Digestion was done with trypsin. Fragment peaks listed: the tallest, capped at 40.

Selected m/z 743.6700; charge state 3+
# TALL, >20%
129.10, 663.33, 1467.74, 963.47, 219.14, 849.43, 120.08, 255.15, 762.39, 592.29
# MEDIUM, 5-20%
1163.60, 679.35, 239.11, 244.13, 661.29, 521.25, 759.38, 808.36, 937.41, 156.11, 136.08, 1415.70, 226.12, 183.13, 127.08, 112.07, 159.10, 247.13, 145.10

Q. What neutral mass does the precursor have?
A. 2227.988 Da, i.e. (m/z − 1.00728) × 3.

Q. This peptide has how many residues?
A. It has 20 residues.

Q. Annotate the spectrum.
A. 120.08 immonium F, 136.08 immonium Y, 239.11 b2, 521.25 y4, 592.29 y5, 661.29 b6, 663.33 y6, 762.39 y7, 808.36 b7, 849.43 y8, 937.41 b8, 963.47 y9

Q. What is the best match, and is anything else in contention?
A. {"THSTYAFENNTNSVAASQMR": "almost certain"}

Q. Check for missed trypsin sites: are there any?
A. The peptide contains none.

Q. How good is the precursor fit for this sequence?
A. The computed m/z is 743.6712; the error is therefore -1.6 ppm.

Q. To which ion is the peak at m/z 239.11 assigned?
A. m/z 239.11 is due to b2, that is, the first 2 residues (TH), charge 1+.

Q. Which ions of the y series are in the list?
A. y4, y5, y6, y7, y8 and y9.